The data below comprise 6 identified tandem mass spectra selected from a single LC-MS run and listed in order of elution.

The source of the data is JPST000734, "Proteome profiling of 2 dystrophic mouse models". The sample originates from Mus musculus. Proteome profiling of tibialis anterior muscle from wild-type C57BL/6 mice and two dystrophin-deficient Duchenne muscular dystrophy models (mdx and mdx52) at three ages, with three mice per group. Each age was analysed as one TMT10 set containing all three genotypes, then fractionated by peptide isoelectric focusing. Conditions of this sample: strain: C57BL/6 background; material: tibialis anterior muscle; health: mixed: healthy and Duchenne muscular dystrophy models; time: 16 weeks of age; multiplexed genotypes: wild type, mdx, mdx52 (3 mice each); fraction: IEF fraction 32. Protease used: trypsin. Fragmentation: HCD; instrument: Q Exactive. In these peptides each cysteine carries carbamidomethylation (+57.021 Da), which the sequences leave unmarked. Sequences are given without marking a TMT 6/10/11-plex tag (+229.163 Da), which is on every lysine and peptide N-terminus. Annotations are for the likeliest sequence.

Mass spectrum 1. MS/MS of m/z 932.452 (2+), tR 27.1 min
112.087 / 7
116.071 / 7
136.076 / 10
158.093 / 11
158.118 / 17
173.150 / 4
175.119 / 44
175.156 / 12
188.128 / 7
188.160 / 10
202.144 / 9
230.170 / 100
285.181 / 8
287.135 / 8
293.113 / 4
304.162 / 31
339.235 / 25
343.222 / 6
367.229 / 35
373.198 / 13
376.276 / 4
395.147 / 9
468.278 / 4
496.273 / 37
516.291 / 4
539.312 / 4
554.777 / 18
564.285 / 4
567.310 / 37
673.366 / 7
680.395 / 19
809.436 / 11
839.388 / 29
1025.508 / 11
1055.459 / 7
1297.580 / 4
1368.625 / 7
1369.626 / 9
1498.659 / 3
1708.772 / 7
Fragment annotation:
230.170  whole tag
175.119  y1
496.273  b2
567.310  b3
367.229  b1
304.162  y2
839.388  y7
339.235  a1
680.395  b4
554.777  b8-18^2
809.436  b5
1025.508  b7
158.093  y1-17
136.076  immonium Y
1369.626  y12 M+1
287.135  y2-17
1055.459  y9
1368.625  y12
112.087  immonium R-17
468.278  a2
1297.580  y11
293.113  internal-YE
539.312  a3
ID: HEAIETDTAAYEER (prob. 99%)
Observed mass: 1862.889 Da

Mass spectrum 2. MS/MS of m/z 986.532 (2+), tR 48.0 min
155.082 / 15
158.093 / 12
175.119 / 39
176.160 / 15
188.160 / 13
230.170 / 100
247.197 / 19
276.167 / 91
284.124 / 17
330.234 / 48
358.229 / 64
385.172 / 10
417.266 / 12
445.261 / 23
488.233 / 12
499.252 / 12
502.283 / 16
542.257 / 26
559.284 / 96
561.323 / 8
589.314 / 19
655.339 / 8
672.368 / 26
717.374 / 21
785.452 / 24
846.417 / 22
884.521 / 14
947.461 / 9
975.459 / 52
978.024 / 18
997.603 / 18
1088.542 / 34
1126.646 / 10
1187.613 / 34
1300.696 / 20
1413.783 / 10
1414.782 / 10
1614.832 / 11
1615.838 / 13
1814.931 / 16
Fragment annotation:
230.170  whole tag
559.284  y5
276.167  y2
358.229  b1
975.459  b7
330.234  a1
175.119  y1
1088.542  b8
1187.613  b9
672.368  y6
542.257  y5-17
785.452  y7
445.261  b2
846.417  b6
717.374  b5
1300.696  b10
589.314  b4
997.603  y9
978.024  precursor-17^2
284.124  internal-PGE
502.283  b3
155.082  internal-PG
884.521  y8
1615.838  y15 M+1
417.266  a2
158.093  y1-17
1614.832  y15
1414.782  b11 M+1
1126.646  y10
1413.783  b11
385.172  internal-PGET
947.461  a7
655.339  y6-17
561.323  a4
ID: QSGSQEELVLLPGETR (prob. 99%)
Observed mass: 1971.049 Da

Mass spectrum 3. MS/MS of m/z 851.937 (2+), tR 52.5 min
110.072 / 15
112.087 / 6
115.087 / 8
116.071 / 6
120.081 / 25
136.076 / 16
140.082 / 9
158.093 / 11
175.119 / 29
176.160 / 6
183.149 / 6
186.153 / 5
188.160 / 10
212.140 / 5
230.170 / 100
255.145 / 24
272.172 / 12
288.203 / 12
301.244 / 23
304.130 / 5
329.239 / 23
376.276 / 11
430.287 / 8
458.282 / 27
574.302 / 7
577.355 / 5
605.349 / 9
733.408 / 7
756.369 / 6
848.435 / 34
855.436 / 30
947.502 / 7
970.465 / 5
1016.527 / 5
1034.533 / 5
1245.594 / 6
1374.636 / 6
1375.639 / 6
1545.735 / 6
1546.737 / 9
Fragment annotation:
230.170  whole tag
848.435  b5
855.436  y7
175.119  y1
458.282  b2
120.081  immonium F
255.145  y2-17
301.244  a1
329.239  b1
136.076  immonium Y
272.172  y2
158.093  y1-17
605.349  b3
430.287  a2
733.408  b4
947.502  b6
112.087  immonium R-17
1245.594  y10
1375.639  y11 M+1
1374.636  y11
756.369  y6
577.355  a3
970.465  y8
1016.527  b7-18
1034.533  b7
ID: VEFQDVSFSYPR (prob. 99%)
Observed mass: 1701.859 Da

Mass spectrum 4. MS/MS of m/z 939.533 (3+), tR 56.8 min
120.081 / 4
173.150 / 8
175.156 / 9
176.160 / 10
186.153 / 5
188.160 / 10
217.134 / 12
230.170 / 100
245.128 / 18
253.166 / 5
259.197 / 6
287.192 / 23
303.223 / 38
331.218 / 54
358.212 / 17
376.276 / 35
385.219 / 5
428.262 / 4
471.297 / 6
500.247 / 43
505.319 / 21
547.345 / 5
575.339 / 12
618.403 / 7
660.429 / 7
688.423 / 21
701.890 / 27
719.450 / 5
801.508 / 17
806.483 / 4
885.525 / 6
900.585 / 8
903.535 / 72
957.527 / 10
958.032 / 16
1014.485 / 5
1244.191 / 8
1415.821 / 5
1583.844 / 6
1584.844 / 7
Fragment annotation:
230.170  whole tag
903.535  y6
331.218  b1
500.247  internal-DLRD
303.223  a1
376.276  y1
701.890  y10^2
505.319  y2
688.423  b4
245.128  internal-PF
801.508  b5
358.212  internal-PFL
958.032  b15^2 M+1
217.134  internal-PF-28
575.339  b3
957.527  b15^2
660.429  a4
618.403  y3
471.297  internal-PFLL
885.525  y6-18
385.219  internal-DLR
253.166  y2^2
547.345  a3
719.450  y4
120.081  immonium F
806.483  y5
ID: TPFLLVGTQIDLRDDPSTIEK (prob. 99%)
Observed mass: 2815.577 Da

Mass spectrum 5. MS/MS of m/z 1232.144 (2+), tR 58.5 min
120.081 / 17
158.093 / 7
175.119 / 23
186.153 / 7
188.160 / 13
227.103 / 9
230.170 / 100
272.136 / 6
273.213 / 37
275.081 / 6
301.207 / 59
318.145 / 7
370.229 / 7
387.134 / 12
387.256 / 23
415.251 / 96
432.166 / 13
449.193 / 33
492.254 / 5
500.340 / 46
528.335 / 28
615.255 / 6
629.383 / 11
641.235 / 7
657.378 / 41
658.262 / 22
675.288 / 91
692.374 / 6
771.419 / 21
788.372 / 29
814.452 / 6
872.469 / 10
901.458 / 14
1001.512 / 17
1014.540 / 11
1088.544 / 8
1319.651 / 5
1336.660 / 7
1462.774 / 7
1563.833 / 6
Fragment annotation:
230.170  whole tag
415.251  b2
675.288  y5
301.207  b1
500.340  a3
657.378  b4
273.213  a1
449.193  y3
788.372  y6
528.335  b3
387.256  a2
175.119  y1
658.262  y5-17
771.419  b5
120.081  immonium F
1001.512  b7
901.458  y7
432.166  y3-17
387.134  internal-PEC
1014.540  y8
629.383  a4
872.469  b6
227.103  internal-PE
1088.544  b8
158.093  y1-17
1336.660  b10
1462.774  y12
272.136  y2-17
275.081  internal-CN
ID: ANIENTESFTLLIIPECNR (prob. 99%)
Observed mass: 2462.273 Da

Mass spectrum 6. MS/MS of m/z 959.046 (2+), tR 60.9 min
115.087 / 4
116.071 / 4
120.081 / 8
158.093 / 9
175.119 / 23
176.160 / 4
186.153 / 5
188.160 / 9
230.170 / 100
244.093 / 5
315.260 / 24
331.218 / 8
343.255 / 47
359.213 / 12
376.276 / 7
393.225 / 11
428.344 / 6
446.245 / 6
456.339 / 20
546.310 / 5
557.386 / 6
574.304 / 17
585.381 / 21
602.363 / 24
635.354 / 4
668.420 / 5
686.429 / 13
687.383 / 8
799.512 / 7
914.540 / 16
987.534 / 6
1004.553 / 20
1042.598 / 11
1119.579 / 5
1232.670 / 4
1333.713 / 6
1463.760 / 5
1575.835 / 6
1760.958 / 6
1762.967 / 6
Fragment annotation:
230.170  whole tag
602.363  y6
175.119  y1
574.304  b3
359.213  b1
158.093  y1-17
687.383  b4
331.218  a1
446.245  b2
546.310  a3
ID: ESQILSLLSDIGSGIR (prob. 90%)
Observed mass: 1916.077 Da